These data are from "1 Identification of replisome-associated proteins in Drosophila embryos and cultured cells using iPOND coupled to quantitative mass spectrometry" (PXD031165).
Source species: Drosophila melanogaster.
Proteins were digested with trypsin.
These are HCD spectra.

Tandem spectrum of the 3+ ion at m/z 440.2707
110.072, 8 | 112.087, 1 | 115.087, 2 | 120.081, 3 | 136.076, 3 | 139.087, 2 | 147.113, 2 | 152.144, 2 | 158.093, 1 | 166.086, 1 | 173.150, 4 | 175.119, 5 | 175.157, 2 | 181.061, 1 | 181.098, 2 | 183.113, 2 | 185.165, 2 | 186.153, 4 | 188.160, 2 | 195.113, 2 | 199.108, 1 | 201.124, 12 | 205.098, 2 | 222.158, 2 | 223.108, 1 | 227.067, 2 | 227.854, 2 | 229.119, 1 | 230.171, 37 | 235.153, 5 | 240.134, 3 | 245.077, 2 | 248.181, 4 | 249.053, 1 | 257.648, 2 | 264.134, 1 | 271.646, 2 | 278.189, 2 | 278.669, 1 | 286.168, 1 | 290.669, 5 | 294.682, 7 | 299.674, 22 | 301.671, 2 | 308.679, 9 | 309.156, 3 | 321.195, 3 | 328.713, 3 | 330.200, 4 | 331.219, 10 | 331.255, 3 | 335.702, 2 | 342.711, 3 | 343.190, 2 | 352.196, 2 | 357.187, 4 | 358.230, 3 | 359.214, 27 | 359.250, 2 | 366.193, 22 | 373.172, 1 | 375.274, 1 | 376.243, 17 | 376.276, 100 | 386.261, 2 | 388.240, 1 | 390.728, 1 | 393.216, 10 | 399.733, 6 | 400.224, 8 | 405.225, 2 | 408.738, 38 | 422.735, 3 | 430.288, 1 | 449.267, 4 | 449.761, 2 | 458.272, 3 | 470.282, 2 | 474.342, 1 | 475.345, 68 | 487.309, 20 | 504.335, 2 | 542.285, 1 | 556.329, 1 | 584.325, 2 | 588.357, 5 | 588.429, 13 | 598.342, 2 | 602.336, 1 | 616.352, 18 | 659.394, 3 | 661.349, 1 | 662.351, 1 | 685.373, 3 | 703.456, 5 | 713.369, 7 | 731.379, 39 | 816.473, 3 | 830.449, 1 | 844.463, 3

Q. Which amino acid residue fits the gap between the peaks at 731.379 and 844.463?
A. The interval measures 113.084 and matches leucine or isoleucine (L/I), residue mass 113.084.

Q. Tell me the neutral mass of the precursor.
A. By the relation M = (m/z − 1.00728) × 3, M is 1317.790 Da.

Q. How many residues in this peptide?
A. A total of 7 residues.

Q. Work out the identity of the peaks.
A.
376.28	y1
475.35	y2
588.43	y3
703.46	y4
487.31	b2
616.35	b3
308.68	b3²⁺
731.38	b4
366.19	b4²⁺
844.46	b5
422.74	b5²⁺
359.25	y1-NH3
470.28	b2-NH3
235.15	b2-H2O²⁺
598.34	b3-H2O
299.67	b3-H2O²⁺
713.37	b4-H2O
357.19	b4-H2O²⁺
588.36	a3
816.47	a5
201.12	internal DL-CO
227.07	internal ED-H2O
229.12	internal DL
245.08	internal ED
584.33	internal K[TMT6plex]ED-H2O
602.34	internal K[TMT6plex]ED
230.17	tag ion

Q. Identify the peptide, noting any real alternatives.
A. EK[TMT6plex]EDLVK[TMT6plex]
ID confidence: fairly high, 95%

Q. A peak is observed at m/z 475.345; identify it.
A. The ion at m/z 475.345 is y2, corresponding to the last 2 residues (VK), charge 1+.

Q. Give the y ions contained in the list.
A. y1, y2, y3 and y4.

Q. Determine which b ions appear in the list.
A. b2, b3, b4 and b5.

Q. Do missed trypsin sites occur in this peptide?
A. The chain stayed uncut after K2, which makes 1.